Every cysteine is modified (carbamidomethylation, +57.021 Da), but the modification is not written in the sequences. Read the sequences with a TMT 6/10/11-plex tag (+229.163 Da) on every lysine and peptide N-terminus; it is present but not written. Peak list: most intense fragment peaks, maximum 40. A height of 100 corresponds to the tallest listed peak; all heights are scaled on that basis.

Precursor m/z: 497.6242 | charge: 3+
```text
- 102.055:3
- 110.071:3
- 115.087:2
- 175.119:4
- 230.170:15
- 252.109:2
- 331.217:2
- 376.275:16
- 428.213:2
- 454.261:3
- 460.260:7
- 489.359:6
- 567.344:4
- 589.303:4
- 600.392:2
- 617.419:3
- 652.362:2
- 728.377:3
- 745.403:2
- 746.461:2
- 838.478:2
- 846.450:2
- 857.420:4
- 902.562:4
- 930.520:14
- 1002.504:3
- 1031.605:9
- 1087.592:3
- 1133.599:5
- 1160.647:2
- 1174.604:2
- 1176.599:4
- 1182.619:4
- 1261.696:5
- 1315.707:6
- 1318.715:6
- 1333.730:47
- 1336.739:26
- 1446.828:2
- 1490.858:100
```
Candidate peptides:
1. TEEREQIK - secure
Mods: only the fixed ones; Calculated mass: 1489.8506 Da; Matched intensity: 56%; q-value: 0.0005
What each peak is:
102.055,E immonium
230.170,intact tag
331.217,b1
376.275,y1
460.260,b2
489.359,y2
589.303,b3
600.392,y3-NH3
617.419,y3
728.377,b4-NH3
745.403,b4
746.461,y4
857.420,b5-NH3
902.562,y5
1002.504,b6
1031.605,y6
1160.647,y7
1490.858,precursor

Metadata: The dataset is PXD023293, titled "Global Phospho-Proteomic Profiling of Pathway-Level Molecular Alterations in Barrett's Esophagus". The biological source of the sample is Homo sapiens. Conditions of this sample: material: esophageal biopsy; multiplexed: Barrett's esophagus, paired adjacent normal and non-Barrett's control biopsies. The proteins had been digested by trypsin. Instrument | Q Exactive HF-X. The software merged each recognised isotope cluster into one peak at charge 1.